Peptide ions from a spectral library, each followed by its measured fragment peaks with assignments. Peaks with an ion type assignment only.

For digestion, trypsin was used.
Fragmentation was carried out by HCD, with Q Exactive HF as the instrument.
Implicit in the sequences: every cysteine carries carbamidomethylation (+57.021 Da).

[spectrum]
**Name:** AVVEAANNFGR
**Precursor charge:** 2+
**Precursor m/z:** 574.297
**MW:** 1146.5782
#	Ion m/z	int	ion
1	749.366	1000	y7
2	878.410	942	y8
3	171.112	761	b2
4	143.118	691	a2
5	977.478	660	y9
6	678.330	607	y6
7	229.118	413	internal-VE
8	607.294	347	y5
9	201.123	253	internal-VE-CO
10	270.179	198	b3
11	84.045	170	immonium E-H2O
12	300.156	151	internal-VEA
13	175.118	133	y1
14	493.250	116	y4
15	399.222	98	b4
16	379.206	81	y3
17	732.338	73	y7-NH3
18	120.081	67	immonium F
19	87.056	65	immonium N
Posterior probability: 99%